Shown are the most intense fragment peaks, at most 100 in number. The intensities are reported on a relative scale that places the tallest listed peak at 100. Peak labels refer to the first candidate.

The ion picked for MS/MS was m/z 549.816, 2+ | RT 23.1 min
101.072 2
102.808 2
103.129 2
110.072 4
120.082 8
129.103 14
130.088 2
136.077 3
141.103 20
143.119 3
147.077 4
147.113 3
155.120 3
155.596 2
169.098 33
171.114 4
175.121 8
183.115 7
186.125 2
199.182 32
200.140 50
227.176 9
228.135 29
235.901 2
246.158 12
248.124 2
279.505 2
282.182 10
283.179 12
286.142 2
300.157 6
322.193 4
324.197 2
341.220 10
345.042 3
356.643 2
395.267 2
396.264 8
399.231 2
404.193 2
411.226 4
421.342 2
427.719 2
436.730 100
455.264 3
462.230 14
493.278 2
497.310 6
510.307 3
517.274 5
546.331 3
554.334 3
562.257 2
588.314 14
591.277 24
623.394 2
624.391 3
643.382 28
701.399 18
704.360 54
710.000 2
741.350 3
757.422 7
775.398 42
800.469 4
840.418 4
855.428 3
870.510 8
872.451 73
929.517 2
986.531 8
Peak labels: {"y1 +R": 175.121, "y2 +A": 246.158, "y4 +SE": 462.230, "y5 +E": 591.277, "y6 +L": 704.360, "y7 +A": 775.398, "y8 +P": 872.451, "y8 2+": 436.730, "b2 +LL": 227.176, "b4 +PA": 395.267, "y8-NH3": 855.428, "y8-H2O 2+": 427.719, "a2": 199.182, "internal PA-CO": 141.103, "internal PA": 169.098, "internal LPA": 282.182, "internal PALE": 411.226}
Sequence: LLPALESEAR - firm, 99%
Matched intensity: 57% | From protein: ATP-dependent RecD-like DNA helicase (C3Y92_11660, A0A4P6HP32) | Location: 314-323 | Measured neutral mass: 1097.617 Da
Probably mixed in: NILNPGKITGA, charge 2, m/z 549.32; its peaks: y2 147.077, b2 228.135, y3 248.124, b3 341.220, b4 455.264, y6 546.331, y7 643.382, y8 757.422, y9 870.510

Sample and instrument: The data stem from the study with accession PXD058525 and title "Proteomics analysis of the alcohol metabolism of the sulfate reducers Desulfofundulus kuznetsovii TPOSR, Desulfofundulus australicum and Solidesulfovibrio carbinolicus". Conditions of this sample: material: cells; genotype: wild type; treatment: electron donor: ethanol; dose: 20 mM; medium: sulfate basal medium with cobalt and vitamin B12; time: mid-exponential phase. Protease used: trypsin. MS/MS on Orbitrap Exploris 480, fragmentation by HCD.